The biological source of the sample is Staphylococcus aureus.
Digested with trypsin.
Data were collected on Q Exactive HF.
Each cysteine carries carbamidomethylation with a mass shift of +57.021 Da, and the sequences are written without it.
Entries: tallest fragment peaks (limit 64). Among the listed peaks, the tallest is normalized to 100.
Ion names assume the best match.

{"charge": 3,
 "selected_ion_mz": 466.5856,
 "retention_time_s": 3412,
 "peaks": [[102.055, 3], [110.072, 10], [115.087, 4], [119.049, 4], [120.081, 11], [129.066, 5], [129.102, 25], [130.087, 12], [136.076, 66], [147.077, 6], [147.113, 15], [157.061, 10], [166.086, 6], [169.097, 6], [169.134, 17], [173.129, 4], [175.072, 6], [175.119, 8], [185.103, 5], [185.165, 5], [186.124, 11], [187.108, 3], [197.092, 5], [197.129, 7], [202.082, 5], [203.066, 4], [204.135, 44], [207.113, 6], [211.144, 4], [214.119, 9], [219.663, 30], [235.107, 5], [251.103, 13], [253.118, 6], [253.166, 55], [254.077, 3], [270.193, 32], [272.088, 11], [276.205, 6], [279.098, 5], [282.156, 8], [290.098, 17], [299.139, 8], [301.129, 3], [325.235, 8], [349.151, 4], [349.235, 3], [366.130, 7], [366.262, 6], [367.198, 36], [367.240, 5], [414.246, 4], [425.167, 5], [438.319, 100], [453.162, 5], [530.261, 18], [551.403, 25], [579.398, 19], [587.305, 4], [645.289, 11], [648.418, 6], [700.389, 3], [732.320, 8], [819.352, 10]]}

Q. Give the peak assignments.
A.
| m/z | ion |
|---|---|
| 129.102 | y1-H2O |
| 130.087 | y1-NH3 |
| 136.076 | imm(Y) |
| 147.077 | int(SS-CO) |
| 147.113 | y1 |
| 157.061 | int(SS-H2O) |
| 169.134 | int(PV-CO) |
| 175.072 | int(SS) |
| 175.119 | b3-H2O++ |
| 186.124 | y2-H2O |
| 187.108 | y2-NH3 |
| 197.129 | int(PV) |
| 203.066 | int(SD) |
| 204.135 | y2 |
| 251.103 | int(DY-CO) |
| 253.166 | b2-NH3 |
| 270.193 | b2 |
| 272.088 | int(SSD-H2O) |
| 279.098 | int(DY) |
| 290.098 | int(SSD) |
| 349.235 | b3-H2O |
| 366.130 | int(SDY) |
| 367.198 | y3 |
| 453.162 | int(SSDY) |
| 530.261 | y4 |
| 551.403 | a5 |
| 579.398 | b5 |
| 645.289 | y5 |
| 648.418 | b6-H2O |
| 732.320 | y6 |
| 819.352 | y7 |

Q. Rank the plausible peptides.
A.
1. IRPVISSDYYGK (prob. 99%)

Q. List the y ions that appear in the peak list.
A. y1, y2, y3, y4, y5, y6 and y7.

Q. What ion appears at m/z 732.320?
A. m/z 732.320 is identified as y6, representing the last 6 residues (SDYYGK), charge 1+.

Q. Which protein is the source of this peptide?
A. DNA-directed RNA polymerase subunit omega (rpoZ, P66725), residues 60 to 71.